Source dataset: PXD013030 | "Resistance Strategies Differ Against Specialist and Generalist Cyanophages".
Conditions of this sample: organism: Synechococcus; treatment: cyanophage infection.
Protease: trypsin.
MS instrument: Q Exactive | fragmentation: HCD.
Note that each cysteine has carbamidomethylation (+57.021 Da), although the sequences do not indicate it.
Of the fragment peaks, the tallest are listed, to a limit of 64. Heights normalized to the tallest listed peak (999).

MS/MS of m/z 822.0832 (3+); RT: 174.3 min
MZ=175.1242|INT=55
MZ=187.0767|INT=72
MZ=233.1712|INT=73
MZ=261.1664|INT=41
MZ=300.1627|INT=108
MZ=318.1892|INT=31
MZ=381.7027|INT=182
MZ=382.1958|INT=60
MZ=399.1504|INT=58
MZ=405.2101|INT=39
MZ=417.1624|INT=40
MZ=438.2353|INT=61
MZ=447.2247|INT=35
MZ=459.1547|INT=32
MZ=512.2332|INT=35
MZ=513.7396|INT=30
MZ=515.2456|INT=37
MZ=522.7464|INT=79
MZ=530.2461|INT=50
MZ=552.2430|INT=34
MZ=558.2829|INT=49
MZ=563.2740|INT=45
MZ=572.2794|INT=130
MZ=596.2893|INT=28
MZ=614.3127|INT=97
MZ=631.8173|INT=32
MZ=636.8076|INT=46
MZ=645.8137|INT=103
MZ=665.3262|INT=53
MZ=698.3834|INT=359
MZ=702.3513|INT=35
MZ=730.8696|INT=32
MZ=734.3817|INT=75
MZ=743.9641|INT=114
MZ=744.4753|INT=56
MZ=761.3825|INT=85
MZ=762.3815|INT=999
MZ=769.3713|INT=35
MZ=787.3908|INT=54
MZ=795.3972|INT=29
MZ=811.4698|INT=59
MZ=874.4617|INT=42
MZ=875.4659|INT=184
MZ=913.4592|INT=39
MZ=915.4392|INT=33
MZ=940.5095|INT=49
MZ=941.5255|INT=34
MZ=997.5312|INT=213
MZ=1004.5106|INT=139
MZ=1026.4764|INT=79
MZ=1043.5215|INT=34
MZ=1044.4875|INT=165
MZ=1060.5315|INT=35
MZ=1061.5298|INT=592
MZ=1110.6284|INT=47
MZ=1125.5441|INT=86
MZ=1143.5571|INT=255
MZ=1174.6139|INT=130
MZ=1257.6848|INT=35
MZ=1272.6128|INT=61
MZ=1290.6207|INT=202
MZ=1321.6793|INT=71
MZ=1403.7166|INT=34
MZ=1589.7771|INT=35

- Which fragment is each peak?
  405.2101 (y_3) | 552.2430 (y_4) | 665.3262 (y_5) | 762.3815 (y_6) | 875.4659 (y_7) | 438.2353 (y_7²⁺) | 1004.5106 (y_8) | 1061.5298 (y_9) | 1174.6139 (y_10) | 1321.6793 (y_11) | 417.1624 (b_4) | 530.2461 (b_5) | 787.3908 (b_7) | 915.4392 (b_8) | 1044.4875 (b_9) | 522.7464 (b_9²⁺) | 1143.5571 (b_10) | 572.2794 (b_10²⁺) | 1290.6207 (b_11) | 645.8137 (b_11²⁺) | 1403.7166 (b_12) | 702.3513 (b_12²⁺) | 730.8696 (b_13²⁺) | 1589.7771 (b_14) | 795.3972 (b_14²⁺) | 698.3834 (y_6-CH4SO) | 811.4698 (y_7-CH4SO) | 940.5095 (y_8-CH4SO) | 997.5312 (y_9-CH4SO) | 1043.5215 (y_9-H2O) | 1257.6848 (y_11-CH4SO) | 399.1504 (b_4-H2O) | 512.2332 (b_5-H2O) | 769.3713 (b_7-H2O) | 1026.4764 (b_9-H2O) | 513.7396 (b_9-H2O²⁺) | 1125.5441 (b_10-H2O) | 563.2740 (b_10-H2O²⁺) | 1272.6128 (b_11-H2O) | 636.8076 (b_11-H2O²⁺) | 447.2247 (int FIGE) | 515.2456 (int KEQE)

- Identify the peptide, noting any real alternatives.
  ETGEIKEQEVFIGELPLM(+15.99)TER (prob. 99%)

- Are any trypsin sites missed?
  1 missed, following K6.

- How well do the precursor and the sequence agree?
  +3.0 ppm, based on a calculated m/z of 822.0807.

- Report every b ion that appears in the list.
  b4, b5, b7, b8, b9, b10, b11, b12, b13 and b14.

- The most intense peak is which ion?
  Assignment for m/z 762.3815: y_6, i.e. the last 6 residues (PLMTER), charge 1+.